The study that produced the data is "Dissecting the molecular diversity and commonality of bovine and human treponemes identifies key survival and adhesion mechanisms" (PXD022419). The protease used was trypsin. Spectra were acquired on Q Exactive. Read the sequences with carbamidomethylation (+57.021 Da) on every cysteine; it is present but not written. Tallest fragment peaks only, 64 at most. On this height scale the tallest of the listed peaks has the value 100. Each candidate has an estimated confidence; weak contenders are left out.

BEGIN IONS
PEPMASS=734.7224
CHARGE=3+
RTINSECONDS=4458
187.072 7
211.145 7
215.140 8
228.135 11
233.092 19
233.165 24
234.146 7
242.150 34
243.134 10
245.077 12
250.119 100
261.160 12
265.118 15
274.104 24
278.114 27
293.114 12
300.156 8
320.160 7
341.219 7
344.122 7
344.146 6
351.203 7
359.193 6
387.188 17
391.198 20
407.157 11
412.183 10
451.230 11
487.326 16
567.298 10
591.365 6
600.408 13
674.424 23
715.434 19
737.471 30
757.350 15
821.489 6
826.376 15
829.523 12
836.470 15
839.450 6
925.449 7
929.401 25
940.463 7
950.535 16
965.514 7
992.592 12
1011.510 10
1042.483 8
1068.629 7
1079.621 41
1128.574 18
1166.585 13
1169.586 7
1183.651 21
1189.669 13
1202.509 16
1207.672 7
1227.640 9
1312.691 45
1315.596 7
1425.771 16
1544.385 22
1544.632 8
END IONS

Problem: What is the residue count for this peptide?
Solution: 19 residues.

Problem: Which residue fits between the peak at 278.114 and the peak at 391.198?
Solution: That is a gap of 113.084, so it matches leucine or isoleucine (L/I) (residue mass 113.084).

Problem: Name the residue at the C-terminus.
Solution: Lysine (K).

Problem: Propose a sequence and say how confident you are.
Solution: {"NYISGEILEDTMVHIVQIK": "near certain, 99%"}

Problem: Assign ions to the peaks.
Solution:
| m/z | ion |
|---|---|
| 250.119 | a2 |
| 1312.691 | y11 |
| 737.471 | y6 |
| 278.114 | b2 |
| 274.104 | SGE internal |
| 1183.651 | y10 |
| 391.198 | b3 |
| 387.188 | ISGE internal |
| 487.326 | y4 |
| 1425.771 | y12 |
| 600.408 | y5 |
| 300.156 | GEI internal |
| 1068.629 | y9 |
| 341.219 | IVQ internal |

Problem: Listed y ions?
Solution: y4, y5, y6, y9, y10, y11 and y12.

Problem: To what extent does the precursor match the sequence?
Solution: The calculated value is m/z 734.7207, and the resulting error is +2.3 ppm.

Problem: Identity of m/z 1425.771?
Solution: m/z 1425.771 is assigned as y12, that is, the last 12 residues (LEDTMVHIVQIK), charge 1+.

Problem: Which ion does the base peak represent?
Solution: Peak at m/z 250.119, assigned a2: the first 2 residues (NY), charge 1+, minus CO.